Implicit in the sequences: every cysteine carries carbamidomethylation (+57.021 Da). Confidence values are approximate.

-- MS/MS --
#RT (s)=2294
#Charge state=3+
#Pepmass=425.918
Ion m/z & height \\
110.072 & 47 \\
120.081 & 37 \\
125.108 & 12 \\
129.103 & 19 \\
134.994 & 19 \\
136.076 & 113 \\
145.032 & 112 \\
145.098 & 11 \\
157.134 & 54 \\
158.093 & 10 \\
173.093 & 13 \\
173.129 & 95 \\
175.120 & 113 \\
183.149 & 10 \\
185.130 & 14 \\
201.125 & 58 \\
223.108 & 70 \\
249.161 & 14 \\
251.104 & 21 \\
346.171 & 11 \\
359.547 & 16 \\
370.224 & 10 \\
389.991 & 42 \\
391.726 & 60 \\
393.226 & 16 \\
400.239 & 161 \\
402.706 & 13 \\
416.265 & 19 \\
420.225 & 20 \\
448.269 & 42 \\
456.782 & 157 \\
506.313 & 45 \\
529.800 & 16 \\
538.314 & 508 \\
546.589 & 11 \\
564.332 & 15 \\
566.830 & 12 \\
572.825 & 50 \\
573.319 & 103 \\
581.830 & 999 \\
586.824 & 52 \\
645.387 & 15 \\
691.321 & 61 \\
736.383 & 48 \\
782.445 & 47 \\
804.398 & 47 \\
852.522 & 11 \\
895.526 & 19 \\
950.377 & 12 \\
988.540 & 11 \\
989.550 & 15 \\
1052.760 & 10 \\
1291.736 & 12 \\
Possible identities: {"LSYIHRLAFR": "99%"}
Formula: C60H94N18O13
Calculated monoisotopic mass: 1274.7248 Da
Intensity explained: 81%
Backbone bonds with an ion: 7 of 9
Taxon: Homo sapiens
Neutral mass: 1274.732 Da
Order taken from the database: H5-R6, A8-F9
Peak identities: 175.120 -> y1 | 393.226 -> y3 | 506.313 -> y4 | 400.239 -> y6(2+) | 456.782 -> y7(2+) | 538.314 -> y8(2+) | 581.830 -> y9(2+) | 201.125 -> b2 | 158.093 -> y1-NH3 | 645.387 -> y5-NH3 | 782.445 -> y6-NH3 | 391.726 -> y6-NH3(2+) | 895.526 -> y7-NH3 | 448.269 -> y7-NH3(2+) | 529.800 -> y8-NH3(2+) | 572.825 -> y9-H2O(2+) | 573.319 -> y9-NH3(2+) | 173.129 -> a2 | 157.134 -> LA-CO internal | 185.130 -> LA internal | 223.108 -> SY-CO internal | 251.104 -> SY internal | 110.072 -> immonium H | 120.081 -> immonium F | 136.076 -> immonium Y

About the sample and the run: Species sampled: Homo sapiens. Protease: trypsin. Precursors were fragmented using HCD.